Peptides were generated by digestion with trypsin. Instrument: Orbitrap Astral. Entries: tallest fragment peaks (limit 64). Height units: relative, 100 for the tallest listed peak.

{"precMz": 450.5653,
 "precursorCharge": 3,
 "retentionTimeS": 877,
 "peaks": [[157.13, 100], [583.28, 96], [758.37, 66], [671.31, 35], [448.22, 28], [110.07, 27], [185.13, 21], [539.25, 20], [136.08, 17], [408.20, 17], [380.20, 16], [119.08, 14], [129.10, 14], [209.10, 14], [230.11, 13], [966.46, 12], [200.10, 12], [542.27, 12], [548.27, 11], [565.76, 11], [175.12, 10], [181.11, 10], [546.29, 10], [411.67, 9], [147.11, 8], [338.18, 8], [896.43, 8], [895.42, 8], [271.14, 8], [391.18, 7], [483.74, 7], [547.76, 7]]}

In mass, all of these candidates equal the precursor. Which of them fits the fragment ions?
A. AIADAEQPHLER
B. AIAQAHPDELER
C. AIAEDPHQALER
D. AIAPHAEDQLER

AIAQAHPDELER, option B. For the b and y ions, the match counts are 4 for A, 10 for B, 4 for C and 4 for D.

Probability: 99%
Fragment ions: 110.07 is Imm-H; 157.13 is a2; 175.12 is y1; 181.11 is int. AH-CO; 185.13 is b2; 200.10 is int. AQ; 209.10 is int. AH; 271.14 is int. AQA; 408.20 is int. AQAH; 448.22 is y7++; 483.74 is y8++; 539.25 is y9-NH3++; 546.29 is y4; 547.76 is y9++; 583.28 is y10++; 758.37 is y6; 895.42 is y7; 896.43 is y7 13C; 966.46 is y8